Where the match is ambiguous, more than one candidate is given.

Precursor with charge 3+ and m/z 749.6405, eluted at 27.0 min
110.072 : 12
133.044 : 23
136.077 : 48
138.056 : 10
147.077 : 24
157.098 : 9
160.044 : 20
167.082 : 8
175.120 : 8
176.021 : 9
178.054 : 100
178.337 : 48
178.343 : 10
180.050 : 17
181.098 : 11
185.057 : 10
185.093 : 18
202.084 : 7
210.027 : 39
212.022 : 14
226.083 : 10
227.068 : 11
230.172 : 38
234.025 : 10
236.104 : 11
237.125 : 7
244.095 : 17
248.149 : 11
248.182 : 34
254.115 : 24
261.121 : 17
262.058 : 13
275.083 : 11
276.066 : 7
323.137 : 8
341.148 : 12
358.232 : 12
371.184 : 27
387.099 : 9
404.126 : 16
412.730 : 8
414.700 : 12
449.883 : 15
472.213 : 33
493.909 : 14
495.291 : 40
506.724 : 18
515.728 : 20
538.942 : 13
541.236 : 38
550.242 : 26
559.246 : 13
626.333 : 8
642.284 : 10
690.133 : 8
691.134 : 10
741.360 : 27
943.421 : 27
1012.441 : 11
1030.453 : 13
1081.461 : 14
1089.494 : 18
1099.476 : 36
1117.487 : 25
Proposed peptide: [+229.1629]-QHMDSDSSPSSSSTYC[+57.0215]NQ
Probability: 99%
Elemental formula: C85[13C]4H136N25[15N]O38S2
Monoisotopic mass: 2245.9055 Da
Error: -2.6 ppm
Intensity explained: 52%
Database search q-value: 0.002
Source protein: Ribonuclease pancreatic (RNASE1, P07998)
Precursor neutral mass: 2245.900 Da
Specificity: one end was not made by the enzyme
Residues whose order the peaks leave open: P9-C16
Marked peaks:
110.072 → imm. H
133.044 → imm. C(cam)
136.077 → imm. Y
147.077 → y1
157.098 → internal-SP-CO
167.082 → internal-SP-H2O
185.093 → internal-SP
230.172 → intact tag
244.095 → y2-NH3
248.149 → b2++
261.121 → y2
275.083 → internal-C[+57.0215]N
358.232 → b1
371.184 → b4++
404.126 → y3-NH3
414.700 → b5++
472.213 → b6++
495.291 → b2
506.724 → b7-H2O++
515.728 → b7++
550.242 → b8-H2O++
559.246 → b8++
626.333 → b3
642.284 → b10-H2O++
741.360 → b4
943.421 → b6
1012.441 → b7-H2O
1030.453 → b7
1089.494 → a8
1099.476 → b8-H2O
1117.487 → b8

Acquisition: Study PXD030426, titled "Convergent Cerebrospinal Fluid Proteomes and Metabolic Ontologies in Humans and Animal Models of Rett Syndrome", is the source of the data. Species in the dataset: Homo sapiens and Rattus norvegicus. The peptides result from digestion with trypsin. Acquired on Orbitrap Fusion Lumos with HCD.